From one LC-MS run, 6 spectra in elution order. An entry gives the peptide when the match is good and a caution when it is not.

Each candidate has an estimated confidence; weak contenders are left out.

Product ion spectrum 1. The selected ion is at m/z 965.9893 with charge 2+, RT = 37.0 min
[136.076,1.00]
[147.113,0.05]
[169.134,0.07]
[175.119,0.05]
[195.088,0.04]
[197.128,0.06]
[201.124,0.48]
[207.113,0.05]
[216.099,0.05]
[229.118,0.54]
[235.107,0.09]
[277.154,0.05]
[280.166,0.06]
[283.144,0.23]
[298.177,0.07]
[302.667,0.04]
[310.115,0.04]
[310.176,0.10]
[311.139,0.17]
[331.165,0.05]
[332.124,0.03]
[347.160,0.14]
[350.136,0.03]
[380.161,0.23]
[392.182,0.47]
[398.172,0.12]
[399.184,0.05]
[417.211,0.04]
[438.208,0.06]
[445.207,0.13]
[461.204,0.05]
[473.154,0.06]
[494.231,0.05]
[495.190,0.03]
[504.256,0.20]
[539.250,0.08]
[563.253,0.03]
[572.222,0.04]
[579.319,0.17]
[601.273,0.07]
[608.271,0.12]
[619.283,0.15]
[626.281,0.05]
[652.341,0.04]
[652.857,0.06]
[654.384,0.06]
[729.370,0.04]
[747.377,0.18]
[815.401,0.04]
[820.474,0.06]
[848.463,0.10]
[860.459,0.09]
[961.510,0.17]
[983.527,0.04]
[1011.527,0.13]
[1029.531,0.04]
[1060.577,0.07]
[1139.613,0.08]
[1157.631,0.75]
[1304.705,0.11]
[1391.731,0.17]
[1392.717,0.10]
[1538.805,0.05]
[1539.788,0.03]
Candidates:
1) DIYFSFPVTIKDGHYK as its M+1 isotope: 0.99
Modified residues: none; Calculated mass: 1928.9672 Da; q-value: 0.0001; Protein's organism: Echinococcus multilocularis
Explained peaks:
[136.076,1.00] (imm Y)
[147.113,0.05] (y1)
[169.134,0.07] (int(PV-CO))
[175.119,0.05] (unassigned)
[195.088,0.04] (int(GH))
[197.128,0.06] (int(PV))
[201.124,0.48] (a2)
[207.113,0.05] (int(FS-CO))
[216.099,0.05] (unassigned)
[229.118,0.54] (b2)
[235.107,0.09] (int(FS))
[277.154,0.05] (int(IY))
[280.166,0.06] (int(PVT-H2O))
[283.144,0.23] (int(YF-CO))
[298.177,0.07] (int(PVT))
[302.667,0.04] (unassigned)
[310.115,0.04] (int(DGH))
[310.176,0.10] (y2)
[311.139,0.17] (int(YF))
[331.165,0.05] (unassigned)
[332.124,0.03] (unassigned)
[347.160,0.14] (unassigned)
[350.136,0.03] (unassigned)
[380.161,0.23] (int(YFS-H2O))
[392.182,0.47] (b3)
[398.172,0.12] (int(YFS))
[399.184,0.05] (unassigned)
[417.211,0.04] (unassigned)
[438.208,0.06] (int(KDGH))
[445.207,0.13] (unassigned)
[461.204,0.05] (unassigned)
[473.154,0.06] (unassigned)
[494.231,0.05] (unassigned)
[495.190,0.03] (unassigned)
[504.256,0.20] (y4)
[539.250,0.08] (b4)
[563.253,0.03] (unassigned)
[572.222,0.04] (unassigned)
[579.319,0.17] (y10 2+)
[601.273,0.07] (y5-H2O)
[608.271,0.12] (b5-H2O)
[619.283,0.15] (y5)
[626.281,0.05] (b5)
[652.341,0.04] (unassigned)
[652.857,0.06] (y11 2+)
[654.384,0.06] (int(PVTIKD))
[729.370,0.04] (y6-H2O)
[747.377,0.18] (y6)
[815.401,0.04] (unassigned)
[820.474,0.06] (unassigned)
[848.463,0.10] (unassigned)
[860.459,0.09] (y7)
[961.510,0.17] (y8)
[983.527,0.04] (unassigned)
[1011.527,0.13] (unassigned)
[1029.531,0.04] (unassigned)
[1060.577,0.07] (y9)
[1139.613,0.08] (y10-H2O)
[1157.631,0.75] (y10)
[1304.705,0.11] (y11)
[1391.731,0.17] (y12)
[1392.717,0.10] (unassigned)
[1538.805,0.05] (y13)
[1539.788,0.03] (unassigned)

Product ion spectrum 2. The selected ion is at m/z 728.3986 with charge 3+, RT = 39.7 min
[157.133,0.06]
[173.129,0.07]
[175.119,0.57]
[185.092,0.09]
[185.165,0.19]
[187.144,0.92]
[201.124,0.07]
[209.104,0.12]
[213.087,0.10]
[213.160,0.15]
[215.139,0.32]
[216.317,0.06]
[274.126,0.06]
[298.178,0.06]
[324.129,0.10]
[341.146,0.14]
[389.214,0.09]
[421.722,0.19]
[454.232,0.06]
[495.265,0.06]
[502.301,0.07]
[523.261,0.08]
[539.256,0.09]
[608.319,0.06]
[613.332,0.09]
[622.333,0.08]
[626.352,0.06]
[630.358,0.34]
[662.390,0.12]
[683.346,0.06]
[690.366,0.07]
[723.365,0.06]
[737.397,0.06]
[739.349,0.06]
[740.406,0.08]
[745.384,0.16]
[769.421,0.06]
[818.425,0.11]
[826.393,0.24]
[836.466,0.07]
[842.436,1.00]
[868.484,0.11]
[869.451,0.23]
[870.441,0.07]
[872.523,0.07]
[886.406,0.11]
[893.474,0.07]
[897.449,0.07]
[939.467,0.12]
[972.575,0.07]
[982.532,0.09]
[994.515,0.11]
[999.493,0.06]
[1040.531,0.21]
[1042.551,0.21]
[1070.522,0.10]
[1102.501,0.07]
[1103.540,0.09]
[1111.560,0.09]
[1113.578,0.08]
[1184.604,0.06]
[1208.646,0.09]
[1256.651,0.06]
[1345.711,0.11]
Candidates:
1) TLTLNGHVGFVSLPDQIVDR as its M+2 isotope: 0.99
Modified residues: none; Calculated mass: 2180.1590 Da; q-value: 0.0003; Protein's organism: Echinococcus multilocularis
Explained peaks:
[157.133,0.06] (unassigned)
[173.129,0.07] (int(SL-CO))
[175.119,0.57] (y1)
[185.092,0.09] (int(PD-CO))
[185.165,0.19] (int(IV-CO))
[187.144,0.92] (a2)
[201.124,0.07] (int(SL))
[209.104,0.12] (unassigned)
[213.087,0.10] (int(PD))
[213.160,0.15] (int(IV))
[215.139,0.32] (b2)
[216.317,0.06] (unassigned)
[274.126,0.06] (unassigned)
[298.178,0.06] (b3-H2O)
[324.129,0.10] (unassigned)
[341.146,0.14] (int(PDQ))
[389.214,0.09] (y3)
[421.722,0.19] (y7 2+)
[454.232,0.06] (int(LPDQ))
[495.265,0.06] (unassigned)
[502.301,0.07] (y4)
[523.261,0.08] (unassigned)
[539.256,0.09] (unassigned)
[608.319,0.06] (unassigned)
[613.332,0.09] (y5-NH3)
[622.333,0.08] (unassigned)
[626.352,0.06] (unassigned)
[630.358,0.34] (y5)
[662.390,0.12] (unassigned)
[683.346,0.06] (unassigned)
[690.366,0.07] (unassigned)
[723.365,0.06] (unassigned)
[737.397,0.06] (b7)
[739.349,0.06] (unassigned)
[740.406,0.08] (unassigned)
[745.384,0.16] (y6)
[769.421,0.06] (unassigned)
[818.425,0.11] (unassigned)
[826.393,0.24] (unassigned)
[836.466,0.07] (b8)
[842.436,1.00] (y7)
[868.484,0.11] (unassigned)
[869.451,0.23] (unassigned)
[870.441,0.07] (unassigned)
[872.523,0.07] (unassigned)
[886.406,0.11] (unassigned)
[893.474,0.07] (unassigned)
[897.449,0.07] (unassigned)
[939.467,0.12] (unassigned)
[972.575,0.07] (unassigned)
[982.532,0.09] (unassigned)
[994.515,0.11] (unassigned)
[999.493,0.06] (unassigned)
[1040.531,0.21] (unassigned)
[1042.551,0.21] (y9)
[1070.522,0.10] (unassigned)
[1102.501,0.07] (unassigned)
[1103.540,0.09] (unassigned)
[1111.560,0.09] (unassigned)
[1113.578,0.08] (unassigned)
[1184.604,0.06] (unassigned)
[1208.646,0.09] (b12-H2O)
[1256.651,0.06] (unassigned)
[1345.711,0.11] (y12)

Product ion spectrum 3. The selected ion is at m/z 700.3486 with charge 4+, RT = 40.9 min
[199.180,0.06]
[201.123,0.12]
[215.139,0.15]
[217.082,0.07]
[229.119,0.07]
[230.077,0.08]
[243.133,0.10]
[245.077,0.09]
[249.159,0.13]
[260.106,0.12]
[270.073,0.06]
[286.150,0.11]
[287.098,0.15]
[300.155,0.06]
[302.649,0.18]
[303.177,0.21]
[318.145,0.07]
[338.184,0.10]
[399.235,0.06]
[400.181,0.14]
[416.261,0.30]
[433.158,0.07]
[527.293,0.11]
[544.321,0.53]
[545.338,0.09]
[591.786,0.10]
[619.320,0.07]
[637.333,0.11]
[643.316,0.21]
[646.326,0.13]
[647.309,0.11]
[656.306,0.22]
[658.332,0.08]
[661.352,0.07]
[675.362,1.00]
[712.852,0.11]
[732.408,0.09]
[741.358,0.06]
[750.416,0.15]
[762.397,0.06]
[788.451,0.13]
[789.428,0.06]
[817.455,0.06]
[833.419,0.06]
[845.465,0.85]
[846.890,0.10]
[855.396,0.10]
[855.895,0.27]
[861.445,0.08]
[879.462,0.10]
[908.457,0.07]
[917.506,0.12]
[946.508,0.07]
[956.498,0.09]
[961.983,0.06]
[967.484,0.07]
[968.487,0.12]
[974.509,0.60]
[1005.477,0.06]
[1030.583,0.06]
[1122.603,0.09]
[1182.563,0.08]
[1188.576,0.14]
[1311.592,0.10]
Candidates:
1) EKEHLIESTDELGNDLEGIMQLQR as its M+1 isotope: 0.99
Modified residues: none; Calculated mass: 2796.3600 Da; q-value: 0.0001; Protein's organism: Echinococcus multilocularis
Explained peaks:
[199.180,0.06] (unassigned)
[201.123,0.12] (int(DL-CO))
[215.139,0.15] (int(IE-CO))
[217.082,0.07] (int(ES))
[229.119,0.07] (int(DL))
[230.077,0.08] (int(ND))
[243.133,0.10] (int(IE))
[245.077,0.09] (int(DE))
[249.159,0.13] (unassigned)
[260.106,0.12] (int(MQ))
[270.073,0.06] (unassigned)
[286.150,0.11] (y2-NH3)
[287.098,0.15] (int(GND))
[300.155,0.06] (int(ELG))
[302.649,0.18] (unassigned)
[303.177,0.21] (y2)
[318.145,0.07] (unassigned)
[338.184,0.10] (y5 2+)
[399.235,0.06] (y3-NH3)
[400.181,0.14] (int(LGND))
[416.261,0.30] (y3)
[433.158,0.07] (int(ESTD))
[527.293,0.11] (y4-NH3)
[544.321,0.53] (y4)
[545.338,0.09] (unassigned)
[591.786,0.10] (b10 2+)
[619.320,0.07] (b5-H2O)
[637.333,0.11] (b5)
[643.316,0.21] (unassigned)
[646.326,0.13] (unassigned)
[647.309,0.11] (unassigned)
[656.306,0.22] (b11 2+)
[658.332,0.08] (y5-NH3)
[661.352,0.07] (unassigned)
[675.362,1.00] (y5)
[712.852,0.11] (b12 2+)
[732.408,0.09] (b6-H2O)
[741.358,0.06] (b13 2+)
[750.416,0.15] (b6)
[762.397,0.06] (unassigned)
[788.451,0.13] (y6)
[789.428,0.06] (unassigned)
[817.455,0.06] (unassigned)
[833.419,0.06] (unassigned)
[845.465,0.85] (y7)
[846.890,0.10] (b15-H2O 2+)
[855.396,0.10] (unassigned)
[855.895,0.27] (b15 2+)
[861.445,0.08] (b7-H2O)
[879.462,0.10] (b7)
[908.457,0.07] (unassigned)
[917.506,0.12] (unassigned)
[946.508,0.07] (unassigned)
[956.498,0.09] (y8-H2O)
[961.983,0.06] (unassigned)
[967.484,0.07] (unassigned)
[968.487,0.12] (unassigned)
[974.509,0.60] (y8)
[1005.477,0.06] (b18 2+)
[1030.583,0.06] (unassigned)
[1122.603,0.09] (unassigned)
[1182.563,0.08] (b10)
[1188.576,0.14] (unassigned)
[1311.592,0.10] (unassigned)

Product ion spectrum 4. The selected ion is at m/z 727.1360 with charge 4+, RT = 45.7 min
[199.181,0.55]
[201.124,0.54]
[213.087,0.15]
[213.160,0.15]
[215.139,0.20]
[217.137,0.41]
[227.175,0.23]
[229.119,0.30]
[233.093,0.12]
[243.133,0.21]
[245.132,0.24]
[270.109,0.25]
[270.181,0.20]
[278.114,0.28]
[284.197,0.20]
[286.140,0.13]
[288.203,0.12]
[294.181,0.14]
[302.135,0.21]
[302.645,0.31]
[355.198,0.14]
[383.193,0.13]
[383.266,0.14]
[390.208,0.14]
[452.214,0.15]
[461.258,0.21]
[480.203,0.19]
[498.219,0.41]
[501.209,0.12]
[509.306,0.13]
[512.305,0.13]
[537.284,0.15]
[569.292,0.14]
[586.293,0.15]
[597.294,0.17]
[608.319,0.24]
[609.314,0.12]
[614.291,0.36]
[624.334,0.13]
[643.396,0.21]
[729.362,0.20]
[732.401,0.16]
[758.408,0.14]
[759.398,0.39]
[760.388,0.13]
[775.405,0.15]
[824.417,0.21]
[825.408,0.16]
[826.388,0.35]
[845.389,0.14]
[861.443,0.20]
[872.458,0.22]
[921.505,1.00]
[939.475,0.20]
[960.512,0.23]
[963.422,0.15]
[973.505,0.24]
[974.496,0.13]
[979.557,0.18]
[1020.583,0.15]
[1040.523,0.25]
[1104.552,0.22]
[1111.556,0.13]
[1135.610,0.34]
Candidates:
1) LIGVLELDGSIYNPDGIDVPSLDAYKK as its M+1 isotope: 0.80
2) LIGVLELDGSIYN[+0.9840]PDGIDVPSLDAYKK: 0.05
Protein's organism: Echinococcus multilocularis
Explained peaks (best match):
[199.181,0.55] (a2)
[201.124,0.54] (unassigned)
[213.087,0.15] (unassigned)
[213.160,0.15] (unassigned)
[215.139,0.20] (unassigned)
[217.137,0.41] (unassigned)
[227.175,0.23] (b2)
[229.119,0.30] (unassigned)
[233.093,0.12] (unassigned)
[243.133,0.21] (unassigned)
[245.132,0.24] (unassigned)
[270.109,0.25] (int(PDG))
[270.181,0.20] (int(IGV))
[278.114,0.28] (unassigned)
[284.197,0.20] (b3)
[286.140,0.13] (int(LDG))
[288.203,0.12] (unassigned)
[294.181,0.14] (unassigned)
[302.135,0.21] (unassigned)
[302.645,0.31] (unassigned)
[355.198,0.14] (unassigned)
[383.193,0.13] (int(PDGI))
[383.266,0.14] (b4)
[390.208,0.14] (unassigned)
[452.214,0.15] (unassigned)
[461.258,0.21] (y8 2+)
[480.203,0.19] (unassigned)
[498.219,0.41] (int(PDGID))
[501.209,0.12] (unassigned)
[509.306,0.13] (y4)
[512.305,0.13] (unassigned)
[537.284,0.15] (unassigned)
[569.292,0.14] (unassigned)
[586.293,0.15] (unassigned)
[597.294,0.17] (unassigned)
[608.319,0.24] (unassigned)
[609.314,0.12] (unassigned)
[614.291,0.36] (unassigned)
[624.334,0.13] (y5)
[643.396,0.21] (unassigned)
[729.362,0.20] (unassigned)
[732.401,0.16] (unassigned)
[758.408,0.14] (unassigned)
[759.398,0.39] (y14 2+)
[760.388,0.13] (unassigned)
[775.405,0.15] (unassigned)
[824.417,0.21] (unassigned)
[825.408,0.16] (unassigned)
[826.388,0.35] (unassigned)
[845.389,0.14] (unassigned)
[861.443,0.20] (unassigned)
[872.458,0.22] (unassigned)
[921.505,1.00] (y8)
[939.475,0.20] (unassigned)
[960.512,0.23] (unassigned)
[963.422,0.15] (unassigned)
[973.505,0.24] (unassigned)
[974.496,0.13] (unassigned)
[979.557,0.18] (b10-H2O)
[1020.583,0.15] (y9)
[1040.523,0.25] (unassigned)
[1104.552,0.22] (unassigned)
[1111.556,0.13] (unassigned)
[1135.610,0.34] (y10)

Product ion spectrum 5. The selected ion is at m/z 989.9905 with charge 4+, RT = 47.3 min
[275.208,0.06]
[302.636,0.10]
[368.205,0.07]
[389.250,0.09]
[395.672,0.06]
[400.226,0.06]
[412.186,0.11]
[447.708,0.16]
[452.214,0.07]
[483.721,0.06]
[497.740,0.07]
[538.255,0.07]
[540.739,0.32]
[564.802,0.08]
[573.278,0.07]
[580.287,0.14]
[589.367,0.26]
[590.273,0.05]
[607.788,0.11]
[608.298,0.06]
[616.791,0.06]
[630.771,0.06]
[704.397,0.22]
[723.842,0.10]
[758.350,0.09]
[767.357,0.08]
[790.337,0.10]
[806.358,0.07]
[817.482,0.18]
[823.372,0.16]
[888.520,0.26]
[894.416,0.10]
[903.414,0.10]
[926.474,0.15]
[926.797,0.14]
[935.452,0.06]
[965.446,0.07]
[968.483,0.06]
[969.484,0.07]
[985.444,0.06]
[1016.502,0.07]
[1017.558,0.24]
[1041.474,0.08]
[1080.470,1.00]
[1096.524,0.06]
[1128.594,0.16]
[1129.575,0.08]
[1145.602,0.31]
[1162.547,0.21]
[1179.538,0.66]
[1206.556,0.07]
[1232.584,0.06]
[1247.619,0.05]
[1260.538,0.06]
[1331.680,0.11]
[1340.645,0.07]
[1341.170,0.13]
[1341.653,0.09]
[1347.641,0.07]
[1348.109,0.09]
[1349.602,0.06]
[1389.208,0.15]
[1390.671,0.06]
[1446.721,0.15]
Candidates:
1) NPRPDNEAADVPPEVDHDILESVDSVQEAIDSLNKK as its M+1 isotope: 0.99
Modified residues: none; Calculated mass: 3954.9083 Da; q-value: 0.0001; Protein's organism: Echinococcus multilocularis
Explained peaks:
[275.208,0.06] (y2)
[302.636,0.10] (unassigned)
[368.205,0.07] (b3)
[389.250,0.09] (y3)
[395.672,0.06] (unassigned)
[400.226,0.06] (unassigned)
[412.186,0.11] (b7 2+)
[447.708,0.16] (b8 2+)
[452.214,0.07] (unassigned)
[483.721,0.06] (unassigned)
[497.740,0.07] (unassigned)
[538.255,0.07] (int(PPEVD))
[540.739,0.32] (b10 2+)
[564.802,0.08] (y10-NH3 2+)
[573.278,0.07] (unassigned)
[580.287,0.14] (b5)
[589.367,0.26] (y5)
[590.273,0.05] (b11 2+)
[607.788,0.11] (unassigned)
[608.298,0.06] (unassigned)
[616.791,0.06] (unassigned)
[630.771,0.06] (unassigned)
[704.397,0.22] (y6)
[723.842,0.10] (unassigned)
[758.350,0.09] (unassigned)
[767.357,0.08] (unassigned)
[790.337,0.10] (unassigned)
[806.358,0.07] (unassigned)
[817.482,0.18] (y7)
[823.372,0.16] (b7)
[888.520,0.26] (y8)
[894.416,0.10] (b8)
[903.414,0.10] (unassigned)
[926.474,0.15] (y25 3+)
[926.797,0.14] (unassigned)
[935.452,0.06] (unassigned)
[965.446,0.07] (b9)
[968.483,0.06] (unassigned)
[969.484,0.07] (unassigned)
[985.444,0.06] (unassigned)
[1016.502,0.07] (unassigned)
[1017.558,0.24] (y9)
[1041.474,0.08] (b19 2+)
[1080.470,1.00] (b10)
[1096.524,0.06] (unassigned)
[1128.594,0.16] (y10-NH3)
[1129.575,0.08] (unassigned)
[1145.602,0.31] (y10)
[1162.547,0.21] (b21 2+)
[1179.538,0.66] (b11)
[1206.556,0.07] (unassigned)
[1232.584,0.06] (unassigned)
[1247.619,0.05] (unassigned)
[1260.538,0.06] (unassigned)
[1331.680,0.11] (y24-H2O 2+)
[1340.645,0.07] (unassigned)
[1341.170,0.13] (unassigned)
[1341.653,0.09] (unassigned)
[1347.641,0.07] (b25-H2O 2+)
[1348.109,0.09] (b25-NH3 2+)
[1349.602,0.06] (unassigned)
[1389.208,0.15] (y25 2+)
[1390.671,0.06] (unassigned)
[1446.721,0.15] (y13)

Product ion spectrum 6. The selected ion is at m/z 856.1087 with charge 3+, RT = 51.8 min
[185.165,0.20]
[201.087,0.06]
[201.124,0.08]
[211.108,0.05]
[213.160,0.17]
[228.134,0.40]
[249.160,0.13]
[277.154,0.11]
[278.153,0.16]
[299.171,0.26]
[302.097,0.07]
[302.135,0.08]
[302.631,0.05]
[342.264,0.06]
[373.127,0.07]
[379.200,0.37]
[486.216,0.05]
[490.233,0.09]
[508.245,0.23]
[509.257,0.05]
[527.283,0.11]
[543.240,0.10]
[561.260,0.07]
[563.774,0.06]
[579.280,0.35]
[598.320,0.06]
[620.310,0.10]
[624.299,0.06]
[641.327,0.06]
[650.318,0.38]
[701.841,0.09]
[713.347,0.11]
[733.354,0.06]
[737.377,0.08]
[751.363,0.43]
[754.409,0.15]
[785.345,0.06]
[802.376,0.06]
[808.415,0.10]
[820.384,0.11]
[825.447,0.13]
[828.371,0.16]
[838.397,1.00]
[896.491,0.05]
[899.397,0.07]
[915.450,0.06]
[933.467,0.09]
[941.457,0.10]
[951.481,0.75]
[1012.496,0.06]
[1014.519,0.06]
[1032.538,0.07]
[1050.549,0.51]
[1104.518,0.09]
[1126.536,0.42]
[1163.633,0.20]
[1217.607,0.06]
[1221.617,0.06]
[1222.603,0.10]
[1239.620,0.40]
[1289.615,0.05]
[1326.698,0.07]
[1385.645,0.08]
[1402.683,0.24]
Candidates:
1) INAPSTGLAADDLYIVLSTAAETMK as its M+1 isotope: 0.99
Modified residues: none; Calculated mass: 2564.3044 Da; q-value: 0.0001; Protein's organism: Echinococcus multilocularis
Explained peaks:
[185.165,0.20] (int(IV-CO))
[201.087,0.06] (int(AE))
[201.124,0.08] (int(LS))
[211.108,0.05] (b2-NH3)
[213.160,0.17] (int(IV))
[228.134,0.40] (b2)
[249.160,0.13] (int(LY-CO))
[277.154,0.11] (int(LY))
[278.153,0.16] (y2)
[299.171,0.26] (b3)
[302.097,0.07] (int(ADD))
[302.135,0.08] (int(AET))
[302.631,0.05] (unassigned)
[342.264,0.06] (unassigned)
[373.127,0.07] (unassigned)
[379.200,0.37] (y3)
[486.216,0.05] (unassigned)
[490.233,0.09] (y4-H2O)
[508.245,0.23] (y4)
[509.257,0.05] (unassigned)
[527.283,0.11] (int(PSTGLA))
[543.240,0.10] (unassigned)
[561.260,0.07] (unassigned)
[563.774,0.06] (unassigned)
[579.280,0.35] (y5)
[598.320,0.06] (unassigned)
[620.310,0.10] (unassigned)
[624.299,0.06] (b7-NH3)
[641.327,0.06] (b7)
[650.318,0.38] (y6)
[701.841,0.09] (unassigned)
[713.347,0.11] (unassigned)
[733.354,0.06] (y7-H2O)
[737.377,0.08] (b8-NH3)
[751.363,0.43] (y7)
[754.409,0.15] (b8)
[785.345,0.06] (unassigned)
[802.376,0.06] (unassigned)
[808.415,0.10] (b9-NH3)
[820.384,0.11] (y8-H2O)
[825.447,0.13] (b9)
[828.371,0.16] (unassigned)
[838.397,1.00] (y8)
[896.491,0.05] (b10)
[899.397,0.07] (unassigned)
[915.450,0.06] (unassigned)
[933.467,0.09] (y9-H2O)
[941.457,0.10] (unassigned)
[951.481,0.75] (y9)
[1012.496,0.06] (unassigned)
[1014.519,0.06] (unassigned)
[1032.538,0.07] (y10-H2O)
[1050.549,0.51] (y10)
[1104.518,0.09] (unassigned)
[1126.536,0.42] (b12)
[1163.633,0.20] (y11)
[1217.607,0.06] (y24-H2O 2+)
[1221.617,0.06] (b13-H2O)
[1222.603,0.10] (b13-NH3)
[1239.620,0.40] (b13)
[1289.615,0.05] (unassigned)
[1326.698,0.07] (y12)
[1385.645,0.08] (b14-NH3)
[1402.683,0.24] (b14)

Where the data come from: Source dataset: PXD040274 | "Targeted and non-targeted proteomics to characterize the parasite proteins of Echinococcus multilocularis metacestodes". The biological material was derived from Echinococcus multilocularis. Experimental condition: material: metacestode vesicle tissue; method: nanoLC C18, Q Exactive, data-dependent label-free. Proteins were cut into peptides with trypsin. MS2 fragmentation method: HCD.